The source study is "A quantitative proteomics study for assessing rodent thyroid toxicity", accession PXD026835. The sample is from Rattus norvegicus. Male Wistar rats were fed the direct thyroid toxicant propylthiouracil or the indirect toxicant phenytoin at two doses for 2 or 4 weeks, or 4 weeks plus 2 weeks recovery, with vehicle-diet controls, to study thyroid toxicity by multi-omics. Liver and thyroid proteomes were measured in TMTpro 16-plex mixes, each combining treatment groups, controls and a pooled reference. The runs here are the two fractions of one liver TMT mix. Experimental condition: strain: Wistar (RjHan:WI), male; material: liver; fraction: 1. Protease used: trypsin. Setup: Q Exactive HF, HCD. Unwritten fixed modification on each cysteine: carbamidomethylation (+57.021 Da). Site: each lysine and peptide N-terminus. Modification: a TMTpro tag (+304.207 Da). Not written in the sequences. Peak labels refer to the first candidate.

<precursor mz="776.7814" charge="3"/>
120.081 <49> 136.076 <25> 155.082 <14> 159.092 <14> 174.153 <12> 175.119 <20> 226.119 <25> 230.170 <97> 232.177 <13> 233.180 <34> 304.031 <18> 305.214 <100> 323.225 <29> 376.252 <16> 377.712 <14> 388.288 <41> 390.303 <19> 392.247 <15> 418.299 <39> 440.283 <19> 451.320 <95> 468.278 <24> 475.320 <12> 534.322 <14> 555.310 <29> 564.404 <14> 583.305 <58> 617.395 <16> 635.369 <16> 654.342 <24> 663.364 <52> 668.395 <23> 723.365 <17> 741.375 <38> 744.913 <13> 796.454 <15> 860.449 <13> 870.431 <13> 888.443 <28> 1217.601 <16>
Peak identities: y(1) +K = 451.320, b(1) +Y = 468.278, b(2) +D = 583.305, b(3) +A = 654.342, b(4) +S = 741.375, b(5) +F = 888.443, b(8) +ITD = 1217.601, b(4)-H2O = 723.365, b(5)-H2O = 870.431, a(1) = 440.283, a(2) = 555.310, a(5) = 860.449, immonium F = 120.081, immonium Y = 136.076, tag ion = 305.214
Candidate sequences:
  YDASFITDEVKK: 0.99
Elemental formula: C88[13C]21H173N17[15N]6O31
Error: +1.3 ppm
Backbone bonds with an ion: 7 of 11
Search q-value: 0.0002
Protein: Microsomal triglyceride transfer protein large subunit (Mttp, D4A1W8)
Protein positions: 511-522
Observed mass: 2327.322 Da